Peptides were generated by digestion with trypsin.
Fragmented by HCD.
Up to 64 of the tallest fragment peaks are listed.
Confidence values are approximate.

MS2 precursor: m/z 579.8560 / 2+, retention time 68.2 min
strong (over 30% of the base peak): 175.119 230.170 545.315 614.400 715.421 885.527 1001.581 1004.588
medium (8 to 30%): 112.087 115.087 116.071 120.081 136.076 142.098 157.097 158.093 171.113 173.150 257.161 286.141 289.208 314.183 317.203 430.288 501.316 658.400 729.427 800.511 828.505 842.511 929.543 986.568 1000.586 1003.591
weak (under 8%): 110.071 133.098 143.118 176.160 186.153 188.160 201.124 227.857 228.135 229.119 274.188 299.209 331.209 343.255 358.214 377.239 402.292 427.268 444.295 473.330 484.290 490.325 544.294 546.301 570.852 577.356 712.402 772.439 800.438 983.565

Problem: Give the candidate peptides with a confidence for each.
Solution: [+229.1629]-SIDLGLGVR, probability 99%

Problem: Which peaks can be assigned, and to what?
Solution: 175.119 (y1), 274.188 (y2), 331.209 (y3), 444.295 (y4), 501.316 (y5), 614.400 (y6), 729.427 (y7), 842.511 (y8), 317.203 (b1), 430.288 (b2), 545.315 (b3), 658.400 (b4), 715.421 (b5), 828.505 (b6), 885.527 (b7), 158.093 (y1-NH3), 257.161 (y2-NH3), 314.183 (y3-NH3), 427.268 (y4-NH3), 484.290 (y5-NH3), 712.402 (y7-NH3), 289.208 (a1), 402.292 (a2), 800.511 (a6), 570.852 (prec-H2O 2+), 143.118 (int. LG-CO), 157.097 (int. GV), 171.113 (int. LG), 201.124 (int. ID-CO), 228.135 (int. GLG), 229.119 (int. ID), 286.141 (int. DLG), 112.087 (immonium R-NH3), 230.170 (tag ion)